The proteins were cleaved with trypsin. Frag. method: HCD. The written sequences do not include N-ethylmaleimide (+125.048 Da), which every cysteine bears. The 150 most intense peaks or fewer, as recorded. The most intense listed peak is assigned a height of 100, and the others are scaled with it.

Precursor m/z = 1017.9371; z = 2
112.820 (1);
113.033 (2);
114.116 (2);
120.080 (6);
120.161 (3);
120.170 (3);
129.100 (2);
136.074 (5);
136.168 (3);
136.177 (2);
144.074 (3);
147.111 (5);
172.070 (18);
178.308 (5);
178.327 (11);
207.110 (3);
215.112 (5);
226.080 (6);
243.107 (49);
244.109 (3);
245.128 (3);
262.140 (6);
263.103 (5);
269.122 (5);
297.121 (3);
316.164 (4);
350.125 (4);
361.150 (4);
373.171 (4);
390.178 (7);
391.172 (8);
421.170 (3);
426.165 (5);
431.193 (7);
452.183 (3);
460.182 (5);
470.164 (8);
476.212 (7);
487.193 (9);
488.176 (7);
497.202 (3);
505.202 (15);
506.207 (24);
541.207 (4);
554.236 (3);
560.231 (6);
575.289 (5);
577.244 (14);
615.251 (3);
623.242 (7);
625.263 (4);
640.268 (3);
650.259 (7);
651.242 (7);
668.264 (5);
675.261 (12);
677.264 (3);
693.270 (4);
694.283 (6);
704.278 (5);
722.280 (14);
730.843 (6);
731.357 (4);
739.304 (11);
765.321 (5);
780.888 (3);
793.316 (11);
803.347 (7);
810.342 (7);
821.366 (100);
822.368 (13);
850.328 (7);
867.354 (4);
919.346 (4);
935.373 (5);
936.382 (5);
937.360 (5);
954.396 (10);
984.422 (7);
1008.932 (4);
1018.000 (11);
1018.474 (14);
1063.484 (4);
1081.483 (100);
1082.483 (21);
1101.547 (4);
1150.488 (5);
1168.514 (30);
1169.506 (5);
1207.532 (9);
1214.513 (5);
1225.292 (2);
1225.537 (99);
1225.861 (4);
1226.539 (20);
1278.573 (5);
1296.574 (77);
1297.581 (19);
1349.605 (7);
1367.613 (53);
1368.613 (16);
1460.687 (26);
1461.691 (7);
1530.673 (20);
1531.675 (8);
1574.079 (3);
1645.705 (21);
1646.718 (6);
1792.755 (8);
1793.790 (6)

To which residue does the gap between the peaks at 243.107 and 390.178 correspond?
For a gap of 147.071, the match is phenylalanine (F), with residue mass 147.068.

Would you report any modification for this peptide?
Negative.

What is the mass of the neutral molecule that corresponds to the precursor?
Multiplying (m/z − 1.00728) by 2 gives a neutral mass of 2033.860 Da.

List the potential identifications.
{"NGAFDYAAGSPYPFADEDK": "99%"}

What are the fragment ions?
y7+ at 821.366, y9+ at 1081.483, y11+ at 1225.537, y12+ at 1296.574, y13+ at 1367.613, b3+ at 243.107, y10+ at 1168.514, y4+ at 506.207, y15+ at 1645.705, y9+ 13C at 1082.483, y14+ at 1530.673, y11+ 13C at 1226.539, y12+ 13C at 1297.581, b2+ at 172.070, y13+ 13C at 1368.613, b5+ at 505.202, b7-NH3+ at 722.280, y5+ at 577.244, y7+ 13C at 822.368, int(PFADED) at 675.261, b7+ at 739.304, b8-NH3+ at 793.316, b10+ at 954.396, y11-H2O+ at 1207.532, b5-H2O+ at 487.193, y14+ 13C at 1531.675, y16+ at 1792.755, b6-H2O+ at 650.259, b5-NH3+ at 488.176, y8+ at 984.422, b4+ at 390.178, b6-NH3+ at 651.242, y7-H2O+ at 803.347, y13-H2O+ at 1349.605, int(PFAD) at 431.193, b9-NH3+ at 850.328, b8+ at 810.342, y15+ 13C at 1646.718, int(PFADE) at 560.231, F immonium at 120.080, b3-NH3+ at 226.080, y2+ at 262.140, Y immonium at 136.074, y12-H2O+ at 1278.573, int(FD) at 263.103, b10-H2O+ at 936.382, int(FDY) at 426.165, y1+ at 147.111, b10-NH3+ at 937.360, b6+ at 668.264, a3+ at 215.112, y10-H2O+ at 1150.488, b12+ at 1214.513, b9+ at 867.354, y9-H2O+ at 1063.484, y3-H2O+ at 373.171, parent-H2O++ at 1008.932, int(PFA) at 316.164, int(PF) at 245.128, int(AFDY) at 497.202, y12-NH3++ at 640.268, int(DYAA) at 421.170, b3+ 13C at 244.109

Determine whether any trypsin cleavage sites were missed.
Missed sites: 0.

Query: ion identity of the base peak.
Peak at m/z 821.366, assigned y7+: the last 7 residues (PFADEDK), charge 1+.

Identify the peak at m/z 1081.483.
That peak, m/z 1081.483, is y9+: the last 9 residues (PYPFADEDK), charge 1+.

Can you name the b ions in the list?
b2, b3, b4, b5, b6, b7, b8, b9, b10 and b12.